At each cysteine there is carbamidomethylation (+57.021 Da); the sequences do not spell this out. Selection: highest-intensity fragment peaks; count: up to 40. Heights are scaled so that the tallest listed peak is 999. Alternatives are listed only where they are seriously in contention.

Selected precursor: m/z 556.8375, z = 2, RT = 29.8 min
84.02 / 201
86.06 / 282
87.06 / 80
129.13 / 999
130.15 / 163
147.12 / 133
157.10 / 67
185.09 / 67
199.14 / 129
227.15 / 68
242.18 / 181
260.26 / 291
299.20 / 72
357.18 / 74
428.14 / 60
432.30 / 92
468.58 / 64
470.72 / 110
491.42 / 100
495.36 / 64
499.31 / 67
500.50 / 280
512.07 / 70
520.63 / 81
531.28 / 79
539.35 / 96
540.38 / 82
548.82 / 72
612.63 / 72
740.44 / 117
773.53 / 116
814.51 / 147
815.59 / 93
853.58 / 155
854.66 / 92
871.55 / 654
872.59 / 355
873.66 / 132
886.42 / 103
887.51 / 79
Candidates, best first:
1. IKGPSVVGDLK: 0.99
Formula: C50H89N13O15
Theoretical neutral mass: 1111.6601 Da
Share of listed intensity explained: 58%
Cleavages seen: 7 of 10
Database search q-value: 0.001
Measured neutral mass: 1111.660 Da
Order taken from the database: P4-V6, G8-D9
Assignments:
* 129.13 = y1-H2O
* 147.12 = y1
* 260.26 = y2
* 299.20 = b3
* 357.18 = y3-H2O
* 432.30 = y4
* 491.42 = y10-H2O 2+
* 500.50 = y10 2+
* 531.28 = y5
* 814.51 = y8
* 815.59 = y8 M+1
* 853.58 = b9
* 854.66 = b9 M+1
* 871.55 = y9
* 872.59 = y9 M+1

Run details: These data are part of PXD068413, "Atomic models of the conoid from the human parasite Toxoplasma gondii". Sample origin: Toxoplasma gondii. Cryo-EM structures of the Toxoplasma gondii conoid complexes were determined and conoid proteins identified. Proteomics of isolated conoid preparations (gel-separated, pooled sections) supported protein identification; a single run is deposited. Proteolysis: trypsin. Source instrument: Orbitrap Eclipse. MS2 resolution: low (0.5 m/z tolerance).